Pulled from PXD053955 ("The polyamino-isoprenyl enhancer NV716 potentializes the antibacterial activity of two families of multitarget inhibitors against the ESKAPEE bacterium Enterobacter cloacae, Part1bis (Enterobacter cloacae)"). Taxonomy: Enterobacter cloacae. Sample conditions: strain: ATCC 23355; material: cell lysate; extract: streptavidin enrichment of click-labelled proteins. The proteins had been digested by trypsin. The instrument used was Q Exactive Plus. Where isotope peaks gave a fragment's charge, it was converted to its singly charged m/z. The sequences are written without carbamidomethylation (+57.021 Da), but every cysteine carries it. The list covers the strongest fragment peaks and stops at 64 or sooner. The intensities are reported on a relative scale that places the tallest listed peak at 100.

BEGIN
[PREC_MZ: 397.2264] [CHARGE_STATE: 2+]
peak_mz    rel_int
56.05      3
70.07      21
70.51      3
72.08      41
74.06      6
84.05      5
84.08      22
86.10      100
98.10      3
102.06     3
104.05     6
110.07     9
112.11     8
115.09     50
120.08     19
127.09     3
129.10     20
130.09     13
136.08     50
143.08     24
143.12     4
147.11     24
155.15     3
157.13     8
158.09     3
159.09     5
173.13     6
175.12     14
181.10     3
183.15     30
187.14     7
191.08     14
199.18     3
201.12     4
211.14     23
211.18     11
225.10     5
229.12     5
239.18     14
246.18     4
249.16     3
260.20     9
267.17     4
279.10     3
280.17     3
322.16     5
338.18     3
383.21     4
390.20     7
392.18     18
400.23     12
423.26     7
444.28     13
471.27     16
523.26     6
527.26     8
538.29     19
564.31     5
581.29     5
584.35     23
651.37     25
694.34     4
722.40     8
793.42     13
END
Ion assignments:
147.11  y1
260.20  y2
423.26  y3
538.29  y4
651.37  y5
722.40  y6
143.08  b2
129.10  y1-18
130.09  y1-17
115.09  a2
201.12  internal LD-28
229.12  internal LD
279.10  internal DY
392.18  internal LDY
84.08  K-17 immonium
86.10  L/I immonium
136.08  Y immonium
What it could be:
#1 AALDYIK - 0.99
Explained intensity: 49%; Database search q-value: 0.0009; Protein match: Adenylosuccinate synthetase (purA, A0A144JD77); Location: 409-415; Taxon: Enterobacter cloacae; Specificity: one end was not made by the enzyme; Order not shown by the fragments: none